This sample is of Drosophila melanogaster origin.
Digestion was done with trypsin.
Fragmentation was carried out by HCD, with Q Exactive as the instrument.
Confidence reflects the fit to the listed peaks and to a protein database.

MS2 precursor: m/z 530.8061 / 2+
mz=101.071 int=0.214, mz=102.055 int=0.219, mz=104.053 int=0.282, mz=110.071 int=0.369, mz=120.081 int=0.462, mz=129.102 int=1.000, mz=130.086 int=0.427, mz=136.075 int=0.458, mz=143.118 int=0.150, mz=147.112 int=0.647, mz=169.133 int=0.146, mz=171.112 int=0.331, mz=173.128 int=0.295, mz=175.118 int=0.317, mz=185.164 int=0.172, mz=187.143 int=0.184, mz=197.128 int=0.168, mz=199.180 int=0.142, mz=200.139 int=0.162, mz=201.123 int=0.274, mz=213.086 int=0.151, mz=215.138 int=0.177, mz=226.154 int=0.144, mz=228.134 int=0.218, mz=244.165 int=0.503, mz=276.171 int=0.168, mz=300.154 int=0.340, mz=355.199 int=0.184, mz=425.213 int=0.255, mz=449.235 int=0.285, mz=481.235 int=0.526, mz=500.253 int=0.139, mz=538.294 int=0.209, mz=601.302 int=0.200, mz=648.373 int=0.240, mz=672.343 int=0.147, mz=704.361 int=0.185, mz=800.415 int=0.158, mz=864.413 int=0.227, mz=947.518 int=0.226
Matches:
* IGEIFKEPK (99%)
Chemical formula: C50H81N11O14
Share of listed intensity explained: 48%
Bonds covered: 6 of 8
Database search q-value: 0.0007
From protein: 26S proteasome non-ATPase regulatory subunit 2 (Rpn1, Q9VW54)
Fragment matches: {"y1": 147.112, "y2": 244.165, "y5": 648.373, "y8": 947.518, "b2": 171.112, "b3": 300.154, "y1-18": 129.102, "y1-17": 130.086, "y2-18": 226.154, "y3-18": 355.199, "b7-17": 800.415, "b8-17(2+)": 449.235, "a2": 143.118, "immonium E": 102.055, "immonium F": 120.081}